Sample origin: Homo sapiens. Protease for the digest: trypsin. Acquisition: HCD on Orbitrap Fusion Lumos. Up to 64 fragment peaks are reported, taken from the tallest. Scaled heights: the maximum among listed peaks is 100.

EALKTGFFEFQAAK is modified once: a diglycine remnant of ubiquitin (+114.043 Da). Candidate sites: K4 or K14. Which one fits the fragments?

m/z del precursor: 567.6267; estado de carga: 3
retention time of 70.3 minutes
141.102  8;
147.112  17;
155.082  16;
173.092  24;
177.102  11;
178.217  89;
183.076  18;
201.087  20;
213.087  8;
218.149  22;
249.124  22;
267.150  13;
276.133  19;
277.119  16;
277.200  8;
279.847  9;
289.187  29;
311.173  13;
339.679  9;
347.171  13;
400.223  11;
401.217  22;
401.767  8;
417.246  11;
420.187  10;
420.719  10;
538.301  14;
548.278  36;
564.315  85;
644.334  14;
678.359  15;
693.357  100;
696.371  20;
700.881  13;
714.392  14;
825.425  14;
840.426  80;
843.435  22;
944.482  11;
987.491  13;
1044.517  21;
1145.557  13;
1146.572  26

Looking at y5+ at 564.315, y6+ at 693.357 and y7+ at 840.426, the match is with K4, not with K14. Site assignment: K4 (EALK(gg)TGFFEFQAAK).

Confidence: 99%
Labelled peaks:
y1+ 147.112
y2+ 218.149
y3+ 289.187
y4+ 417.246
y5+ 564.315
y6+ 693.357
y7+ 840.426
y7++ 420.719
y8+ 987.491
y9+ 1044.517
y10+ 1145.557
b2+ 201.087
y4-NH3+ 400.223
b2-H2O+ 183.076
b4-H2O+ 538.301
b6-H2O+ 696.371
b7-H2O+ 843.435
a2+ 173.092
int FE-CO 249.124
int FQ 276.133
int FE 277.119
int FQA 347.171
int K(gg)TG 401.217